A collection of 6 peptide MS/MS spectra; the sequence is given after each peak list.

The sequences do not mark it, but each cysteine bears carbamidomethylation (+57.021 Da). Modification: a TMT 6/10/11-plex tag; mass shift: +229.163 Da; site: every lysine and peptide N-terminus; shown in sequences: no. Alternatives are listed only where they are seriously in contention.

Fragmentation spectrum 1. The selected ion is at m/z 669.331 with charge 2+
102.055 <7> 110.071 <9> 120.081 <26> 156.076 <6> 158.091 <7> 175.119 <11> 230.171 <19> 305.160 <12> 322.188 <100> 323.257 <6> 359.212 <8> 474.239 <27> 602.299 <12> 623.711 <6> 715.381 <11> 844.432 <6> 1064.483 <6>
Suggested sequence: EDAGLEGDFR (prob. 99%)
Modifications: only the fixed ones | Calculated mass: 1336.6462 Da | Bonds covered: 7 of 9 | Protein's organism: Homo sapiens
Ion assignments:
m/z 322.188: y2
m/z 474.239: b2
m/z 120.081: imm(F)
m/z 230.171: tag ion
m/z 602.299: b4
m/z 305.160: y2-NH3
m/z 715.381: b5
m/z 175.119: y1
m/z 359.212: b1
m/z 158.091: y1-NH3
m/z 102.055: imm(E)
m/z 844.432: b6

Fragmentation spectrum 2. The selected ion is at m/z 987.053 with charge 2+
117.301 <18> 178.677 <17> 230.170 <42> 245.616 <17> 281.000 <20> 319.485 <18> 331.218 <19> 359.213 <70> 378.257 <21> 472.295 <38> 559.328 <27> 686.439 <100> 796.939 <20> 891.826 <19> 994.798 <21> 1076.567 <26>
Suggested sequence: ELSPLQESSSPGGVK (prob. 90%)
Modifications: only the fixed ones | Calculated mass: 1972.0883 Da | Bonds covered: 5 of 14 | Protein's organism: Homo sapiens
Ion assignments:
m/z 686.439: y5
m/z 359.213: b1
m/z 230.170: tag ion
m/z 472.295: b2
m/z 559.328: b3
m/z 1076.567: y9
m/z 331.218: a1

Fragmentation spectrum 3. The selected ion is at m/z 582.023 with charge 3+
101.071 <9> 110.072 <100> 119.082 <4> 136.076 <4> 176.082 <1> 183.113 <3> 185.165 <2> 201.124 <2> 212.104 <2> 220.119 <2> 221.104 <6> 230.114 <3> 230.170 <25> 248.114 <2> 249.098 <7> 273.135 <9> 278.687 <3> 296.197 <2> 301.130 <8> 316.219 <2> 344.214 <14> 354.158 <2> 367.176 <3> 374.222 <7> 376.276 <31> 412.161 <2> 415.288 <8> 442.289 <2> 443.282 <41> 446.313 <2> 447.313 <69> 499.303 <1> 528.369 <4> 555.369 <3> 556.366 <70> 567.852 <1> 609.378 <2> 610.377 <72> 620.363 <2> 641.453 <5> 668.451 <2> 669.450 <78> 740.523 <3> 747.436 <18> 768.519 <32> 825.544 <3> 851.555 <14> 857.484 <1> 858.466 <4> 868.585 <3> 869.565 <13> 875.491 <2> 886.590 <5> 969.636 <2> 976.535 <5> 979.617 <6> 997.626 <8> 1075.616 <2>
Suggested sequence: NVLLVTQHYAK (prob. 99%)
Modifications: only the fixed ones | Calculated mass: 1743.0449 Da | Bonds covered: 10 of 10 | Protein's organism: Homo sapiens
Ion assignments:
m/z 110.072: imm(H)
m/z 669.450: b4
m/z 610.377: y3
m/z 556.366: b3
m/z 447.313: y2
m/z 443.282: b2
m/z 768.519: b5
m/z 376.276: y1
m/z 230.170: tag ion
m/z 747.436: y4
m/z 344.214: b1
m/z 851.555: b6-H2O
m/z 869.565: b6
m/z 101.071: imm(Q)
m/z 273.135: HY-CO internal
m/z 301.130: HY internal
m/z 415.288: a2
m/z 997.626: b7
m/z 374.222: y4 2+
m/z 979.617: b7-H2O
m/z 641.453: a4
m/z 976.535: y6
m/z 858.466: y5-NH3
m/z 136.076: imm(Y)
m/z 528.369: a3
m/z 183.113: VT-H2O internal
m/z 230.114: TQ internal
m/z 740.523: a5
m/z 367.176: TQH internal
m/z 201.124: VT internal
m/z 875.491: y5
m/z 316.219: a1
m/z 1075.616: y7
m/z 969.636: a7
m/z 212.104: TQ-H2O internal
m/z 567.852: b8 2+

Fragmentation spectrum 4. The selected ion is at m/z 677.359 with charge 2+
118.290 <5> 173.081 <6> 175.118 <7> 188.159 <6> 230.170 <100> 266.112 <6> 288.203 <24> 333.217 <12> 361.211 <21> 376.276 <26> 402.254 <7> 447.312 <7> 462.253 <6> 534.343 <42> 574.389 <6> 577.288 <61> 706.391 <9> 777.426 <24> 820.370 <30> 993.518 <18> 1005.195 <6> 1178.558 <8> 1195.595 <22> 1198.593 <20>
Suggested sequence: MTDAGDSAK (prob. 99%)
Modifications: only the fixed ones | Calculated mass: 1352.7012 Da | Bonds covered: 7 of 8 | Protein's organism: Homo sapiens
Ion assignments:
m/z 230.170: tag ion
m/z 577.288: b3
m/z 534.343: y3
m/z 820.370: b6
m/z 376.276: y1
m/z 777.426: y6
m/z 361.211: b1
m/z 993.518: y8
m/z 333.217: a1
m/z 706.391: y5
m/z 447.312: y2
m/z 462.253: b2

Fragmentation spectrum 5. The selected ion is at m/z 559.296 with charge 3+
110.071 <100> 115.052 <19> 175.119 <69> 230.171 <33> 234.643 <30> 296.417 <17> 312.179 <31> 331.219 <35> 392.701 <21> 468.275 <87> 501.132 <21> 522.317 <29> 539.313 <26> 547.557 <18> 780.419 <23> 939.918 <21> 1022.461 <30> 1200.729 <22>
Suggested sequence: THAEDLNSGPLHR (prob. 99%)
Modifications: only the fixed ones | Calculated mass: 1674.8641 Da | Bonds covered: 7 of 12 | Protein's organism: Homo sapiens
Ion assignments:
m/z 110.071: imm(H)
m/z 468.275: b2
m/z 175.119: y1
m/z 331.219: b1
m/z 230.171: tag ion
m/z 312.179: y2
m/z 234.643: b2 2+
m/z 522.317: y4
m/z 539.313: b3
m/z 780.419: y7

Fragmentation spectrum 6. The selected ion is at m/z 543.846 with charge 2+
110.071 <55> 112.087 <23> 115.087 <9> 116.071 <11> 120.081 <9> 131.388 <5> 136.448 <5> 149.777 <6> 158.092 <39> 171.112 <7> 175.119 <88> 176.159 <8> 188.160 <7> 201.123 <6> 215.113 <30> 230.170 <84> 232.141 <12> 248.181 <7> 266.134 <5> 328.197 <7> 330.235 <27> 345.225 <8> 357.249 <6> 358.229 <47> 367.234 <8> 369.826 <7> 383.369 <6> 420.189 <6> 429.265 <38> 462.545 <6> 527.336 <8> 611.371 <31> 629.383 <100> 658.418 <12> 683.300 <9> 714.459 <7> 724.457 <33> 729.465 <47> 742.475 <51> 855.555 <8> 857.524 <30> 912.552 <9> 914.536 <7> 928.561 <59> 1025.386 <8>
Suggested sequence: QALSLLGR (prob. 99%)
Modifications: only the fixed ones | Calculated mass: 1085.6760 Da | Bonds covered: 6 of 7 | Protein's organism: Homo sapiens
Ion assignments:
m/z 629.383: b4
m/z 175.119: y1
m/z 230.170: tag ion
m/z 742.475: b5
m/z 358.229: b1
m/z 729.465: y7
m/z 158.092: y1-NH3
m/z 429.265: b2
m/z 724.457: b5-H2O
m/z 611.371: b4-H2O
m/z 215.113: y2-NH3
m/z 330.235: a1
m/z 112.087: imm(R-NH3)
m/z 232.141: y2
m/z 345.225: y3
m/z 527.336: y5-H2O
m/z 855.555: b6
m/z 328.197: y3-NH3
m/z 171.112: LG internal
m/z 201.123: LS internal

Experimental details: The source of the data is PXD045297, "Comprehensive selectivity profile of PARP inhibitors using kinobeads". The analysed material came from Homo sapiens. Protease: trypsin.